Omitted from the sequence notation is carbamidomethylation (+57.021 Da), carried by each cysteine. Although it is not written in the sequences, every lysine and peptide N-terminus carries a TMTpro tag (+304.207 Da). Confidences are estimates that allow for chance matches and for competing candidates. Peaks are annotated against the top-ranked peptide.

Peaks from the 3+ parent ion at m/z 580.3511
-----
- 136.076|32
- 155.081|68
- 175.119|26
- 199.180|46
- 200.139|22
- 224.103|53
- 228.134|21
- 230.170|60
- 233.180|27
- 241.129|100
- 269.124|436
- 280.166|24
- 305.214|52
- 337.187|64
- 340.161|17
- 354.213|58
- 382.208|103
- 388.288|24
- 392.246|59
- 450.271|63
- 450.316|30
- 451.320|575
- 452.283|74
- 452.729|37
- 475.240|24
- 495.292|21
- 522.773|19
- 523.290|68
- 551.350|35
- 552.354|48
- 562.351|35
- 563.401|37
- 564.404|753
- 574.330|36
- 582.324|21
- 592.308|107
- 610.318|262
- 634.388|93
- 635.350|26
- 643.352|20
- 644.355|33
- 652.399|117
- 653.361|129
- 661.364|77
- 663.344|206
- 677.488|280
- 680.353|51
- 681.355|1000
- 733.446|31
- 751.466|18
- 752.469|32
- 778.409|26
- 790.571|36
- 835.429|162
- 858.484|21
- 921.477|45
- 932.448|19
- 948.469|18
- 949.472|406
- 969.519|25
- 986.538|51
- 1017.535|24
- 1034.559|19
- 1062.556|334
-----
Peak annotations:
b4 681.355
y2 564.404
y1 451.320
PGN internal 269.124
b7 949.472
b8 1062.556
y3 677.488
b3 610.318
b4-18 663.344
b6 835.429
a4 653.361
b3-18 592.308
PGNL internal 382.208
b2 523.290
PG internal 155.081
b1 392.246
cleaved tag 305.214
a7 921.477
y4 790.571
b5 778.409
NL-28 internal 200.139
a2 495.292
NL internal 228.134
a3 582.324
a8 1034.559
b7-17 932.448
APGN internal 340.161
Likeliest peptide: SMSAPGNLLLK
Assignment confidence: high
Chemical formula: C65[13C]14H137N15[15N]4O21S | Precursor error: +0.4 ppm | Intensity explained: 77% | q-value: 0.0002 | Protein match: Calcium/calmodulin-dependent protein kinase kinase 1 (Camkk1, P97756) | Position in protein: 473-483 | Precursor neutral mass: 1738.031 Da

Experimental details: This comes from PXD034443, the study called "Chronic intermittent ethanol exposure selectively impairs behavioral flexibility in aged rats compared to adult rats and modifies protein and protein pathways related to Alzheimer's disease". Source organism: Rattus norvegicus. Conditions of this sample: material: hippocampus; time: young adult (8 weeks old at start); tmt mix: ethanol gavage and water gavage rats; fraction: 17. The protease used was trypsin. Which instrument? Q Exactive HF.